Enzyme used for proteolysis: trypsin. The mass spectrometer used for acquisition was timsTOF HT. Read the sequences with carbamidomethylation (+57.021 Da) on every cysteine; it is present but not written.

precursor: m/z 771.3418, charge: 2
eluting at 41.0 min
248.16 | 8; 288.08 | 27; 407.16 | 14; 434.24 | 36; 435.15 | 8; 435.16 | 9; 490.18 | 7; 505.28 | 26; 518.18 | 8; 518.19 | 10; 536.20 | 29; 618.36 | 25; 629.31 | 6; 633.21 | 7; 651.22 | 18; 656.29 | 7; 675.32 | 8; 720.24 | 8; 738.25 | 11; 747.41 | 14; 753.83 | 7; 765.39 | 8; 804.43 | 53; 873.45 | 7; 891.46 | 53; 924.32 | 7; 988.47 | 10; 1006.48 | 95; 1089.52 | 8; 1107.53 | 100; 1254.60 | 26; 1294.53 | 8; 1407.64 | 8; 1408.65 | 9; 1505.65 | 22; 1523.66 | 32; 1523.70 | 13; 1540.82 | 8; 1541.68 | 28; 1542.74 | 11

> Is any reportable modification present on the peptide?
No modification to report.

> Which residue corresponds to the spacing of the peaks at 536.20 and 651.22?
The two peaks differ by 115.02; this matches aspartate (D), residue mass 115.03.

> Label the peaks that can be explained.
{"y2": 248.16, "b3": 288.08, "a4": 407.16, "y3": 434.24, "b4": 435.15, "y4": 505.28, "b5-H2O": 518.19, "b5": 536.20, "y5": 618.36, "b6-H2O": 633.21, "b6": 651.22, "b7-H2O": 720.24, "b7": 738.25, "y6": 747.41, "y7": 804.43, "y8-H2O": 873.45, "y8": 891.46, "b9": 924.32, "y9-H2O": 988.47, "y9": 1006.48, "y10-H2O": 1089.52, "y10": 1107.53, "y11": 1254.60, "b12": 1294.53, "y13-H2O": 1408.65, "precursor": 1541.68}

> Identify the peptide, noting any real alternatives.
DGDFTDSGELAWTK (confidence 0.99)